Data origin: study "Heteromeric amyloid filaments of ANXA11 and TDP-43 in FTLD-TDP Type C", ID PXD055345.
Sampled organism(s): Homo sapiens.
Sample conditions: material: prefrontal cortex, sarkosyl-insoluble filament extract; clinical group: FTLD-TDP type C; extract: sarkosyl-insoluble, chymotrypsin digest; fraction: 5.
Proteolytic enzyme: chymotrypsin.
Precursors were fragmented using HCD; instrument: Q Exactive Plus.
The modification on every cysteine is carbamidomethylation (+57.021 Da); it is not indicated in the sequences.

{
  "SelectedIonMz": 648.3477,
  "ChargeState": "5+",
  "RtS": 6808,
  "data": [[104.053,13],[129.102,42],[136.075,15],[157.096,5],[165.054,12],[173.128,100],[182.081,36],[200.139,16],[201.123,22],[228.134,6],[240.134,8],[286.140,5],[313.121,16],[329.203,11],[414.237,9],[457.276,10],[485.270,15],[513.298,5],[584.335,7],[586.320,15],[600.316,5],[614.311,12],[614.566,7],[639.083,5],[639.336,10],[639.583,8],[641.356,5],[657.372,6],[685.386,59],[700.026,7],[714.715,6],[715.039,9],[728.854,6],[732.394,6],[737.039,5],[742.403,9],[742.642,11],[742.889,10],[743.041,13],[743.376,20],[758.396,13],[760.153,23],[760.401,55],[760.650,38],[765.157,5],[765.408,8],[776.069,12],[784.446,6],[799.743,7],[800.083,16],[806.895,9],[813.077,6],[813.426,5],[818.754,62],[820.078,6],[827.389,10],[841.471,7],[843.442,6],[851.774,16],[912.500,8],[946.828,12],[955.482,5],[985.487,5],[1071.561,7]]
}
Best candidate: SIAKEGVVGAVEKTKQGVTEAAEKTKEGVMY (0.99)
Monoisotopic mass: 3236.6962 Da
Mass error: +1.8 ppm
Share of listed intensity explained: 61%
Backbone bonds with an ion: 16 of 30
Protein match: Gamma-synuclein (SNCG, O76070)
Species: Homo sapiens
Measured neutral mass: 3236.702 Da
Order not shown by the fragments: S1-I2, A3-K4, E5-G6, T14-Q16, G17-V18, T19-E23, T25-V29
What each peak is: 104.053 is imm. M | 129.102 is internal GV-CO | 136.075 is imm. Y | 157.096 is internal GV | 173.128 is a2 | 182.081 is y1 | 200.139 is internal AK | 201.123 is b2 | 228.134 is internal VGA | 286.140 is internal EGV | 313.121 is y2 | 586.320 is b6 | 685.386 is b7 | 700.026 is y19 3+ | 728.854 is y13 2+ | 743.041 is y20 3+ | 743.376 is y20 3+ iso1 | 776.069 is y21 3+ | 784.446 is b8 | 799.743 is y22 3+ | 800.083 is y22 3+ iso1 | 806.895 is y15 2+ | 818.754 is y23 3+ | 827.389 is y7 | 841.471 is b9 | 851.774 is y24 3+ | 912.500 is b10 | 946.828 is y27 3+ | 955.482 is y8 | 985.487 is y18 2+